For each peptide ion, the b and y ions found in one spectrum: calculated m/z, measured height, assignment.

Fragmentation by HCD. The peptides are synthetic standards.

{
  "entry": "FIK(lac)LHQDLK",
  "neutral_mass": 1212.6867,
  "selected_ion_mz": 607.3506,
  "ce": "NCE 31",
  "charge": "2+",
  "mass_to_charge": [147.1128, 260.1969, 261.1598, 320.6743, 356.2130, 375.2238, 461.2758, 477.2744, 503.2824, 533.8164, 534.2979, 640.3413, 711.4188, 753.4254, 839.4774, 953.5414, 1066.6255],
  "abundance": [10000, 8130, 2673, 121, 2064, 1700, 4048, 3840, 2351, 1477, 1421, 4065, 127, 4583, 573, 6655, 1461],
  "ann": ["y_1", "y_2", "b_2", "y_5++", "b_5++", "y_3", "b_3", "y_7++", "y_4", "y_8++", "b_8++", "y_5", "b_5", "y_6", "b_6", "y_7", "y_8"]
}

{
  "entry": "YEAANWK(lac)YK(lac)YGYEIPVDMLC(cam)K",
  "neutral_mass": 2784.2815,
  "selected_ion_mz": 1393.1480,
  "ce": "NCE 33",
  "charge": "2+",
  "mass_to_charge": [147.1128, 293.1132, 364.1503, 435.1874, 549.2303, 735.3097, 935.4258, 1098.4891, 1324.6276],
  "abundance": [3223, 10000, 7397, 1775, 2183, 4673, 2708, 1307, 1958],
  "ann": ["y_1", "b_2", "b_3", "b_4", "b_5", "b_6", "b_7", "b_8", "y_11"]
}

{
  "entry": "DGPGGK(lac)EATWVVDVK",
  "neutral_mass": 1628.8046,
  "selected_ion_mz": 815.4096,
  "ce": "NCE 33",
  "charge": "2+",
  "mass_to_charge": [147.1128, 173.0557, 246.1812, 270.1085, 327.1299, 361.2082, 384.1514, 443.2010, 460.2766, 559.3450, 584.2675, 745.4243, 846.4720, 917.5091, 1046.5516, 1246.6677],
  "abundance": [8291, 714, 10000, 664, 1497, 4089, 1074, 2366, 2893, 2094, 1016, 1217, 1425, 2441, 2168, 1342],
  "ann": ["y_1", "b_2", "y_2", "b_3", "b_4", "y_3", "b_5", "b_9++", "y_4", "y_5", "b_6", "y_6", "y_7", "y_8", "y_9", "y_10"]
}

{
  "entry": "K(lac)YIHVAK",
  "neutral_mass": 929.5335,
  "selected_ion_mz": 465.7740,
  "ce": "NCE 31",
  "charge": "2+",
  "mass_to_charge": [147.1128, 218.1499, 284.1843, 307.6685, 317.2183, 357.2027, 364.1867, 365.7159, 392.7213, 454.2773, 477.2708, 567.3613, 614.3297, 713.3981, 730.4246, 784.4352],
  "abundance": [10000, 8921, 28, 1659, 4719, 2323, 4412, 93, 387, 6963, 2542, 9937, 7646, 2798, 6250, 3513],
  "ann": ["y_1", "y_2", "y_5++", "b_4++", "y_3", "b_5++", "b_2", "y_6++", "b_6++", "y_4", "b_3", "y_5", "b_4", "b_5", "y_6", "b_6"]
}

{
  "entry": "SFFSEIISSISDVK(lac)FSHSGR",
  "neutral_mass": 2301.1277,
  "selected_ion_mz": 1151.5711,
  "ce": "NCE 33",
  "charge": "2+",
  "mass_to_charge": [175.1190, 232.1404, 235.1077, 319.1725, 382.1761, 456.2314, 469.2082, 543.2634, 598.2507, 690.3318, 696.3493, 711.3348, 739.8654, 824.4189, 890.4479, 989.5163, 998.4829, 1104.5432, 1191.5753, 1304.6593, 1391.6914, 1478.7234, 1591.8075, 1704.8915, 1833.9341, 1920.9662],
  "abundance": [668, 641, 3430, 973, 2070, 1277, 815, 1964, 1600, 2015, 171, 1354, 242, 407, 2021, 4429, 186, 1489, 5913, 2433, 4131, 10000, 6504, 1770, 423, 436],
  "ann": ["y_1", "y_2", "b_2", "y_3", "b_3", "y_4", "b_4", "y_5", "b_5", "y_6", "y_12++", "b_6", "y_13++", "b_7", "y_7", "y_8", "b_9", "y_9", "y_10", "y_11", "y_12", "y_13", "y_14", "y_15", "y_16", "y_17"]
}

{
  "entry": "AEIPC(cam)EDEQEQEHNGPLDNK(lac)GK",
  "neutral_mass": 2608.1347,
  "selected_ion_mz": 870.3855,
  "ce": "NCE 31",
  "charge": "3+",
  "mass_to_charge": [147.1128, 201.0870, 204.1343, 314.1711, 404.2504, 422.2322, 518.2933, 633.3203, 704.8444, 746.4043, 815.3240, 833.3950, 843.4570, 883.8497, 900.4785, 955.4297, 1014.5214, 1019.9510, 1151.5803, 1280.6229, 1537.7241, 1709.6708],
  "abundance": [446, 10000, 737, 724, 402, 440, 1669, 1140, 411, 218, 97, 947, 2583, 565, 1774, 677, 1326, 997, 259, 215, 605, 309],
  "ann": ["y_1", "b_2", "y_2", "b_3", "y_3", "y_7++", "y_4", "y_5", "y_12++", "y_6", "b_7", "y_14++", "y_7", "b_15++", "y_8", "y_16++", "y_9", "y_17++", "y_10", "y_11", "y_13", "b_14"]
}

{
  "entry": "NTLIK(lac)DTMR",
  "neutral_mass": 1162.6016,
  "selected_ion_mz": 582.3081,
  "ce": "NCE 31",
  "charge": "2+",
  "mass_to_charge": [175.1190, 216.0979, 306.1594, 329.1819, 361.6787, 407.2071, 418.2207, 442.2660, 474.7628, 522.2341, 525.2866, 642.3821, 722.3502, 757.4091, 835.4342, 858.4567, 948.5182, 989.4972, 1049.5659],
  "abundance": [2223, 5703, 380, 2424, 447, 2273, 923, 306, 692, 3381, 356, 158, 9790, 66, 10000, 25, 5757, 49, 258],
  "ann": ["y_1", "b_2", "y_2", "b_3", "y_5++", "y_3", "y_6++", "b_4", "y_7++", "y_4", "y_8++", "b_5", "y_5", "b_6", "y_6", "b_7", "y_7", "b_8", "y_8"]
}

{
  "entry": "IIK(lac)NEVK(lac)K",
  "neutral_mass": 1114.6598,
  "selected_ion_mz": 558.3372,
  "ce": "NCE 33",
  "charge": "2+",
  "mass_to_charge": [147.1128, 227.1754, 288.1736, 347.2289, 427.2915, 445.2531, 446.2973, 501.7951, 575.3399, 670.3770, 689.3828, 769.4454, 889.4989, 1002.5830],
  "abundance": [1302, 1214, 116, 3379, 706, 1154, 1313, 1182, 1026, 185, 4255, 105, 10000, 2115],
  "ann": ["y_1", "b_2", "y_4++", "y_2", "b_3", "y_6++", "y_3", "y_7++", "y_4", "b_5", "y_5", "b_6", "y_6", "y_7"]
}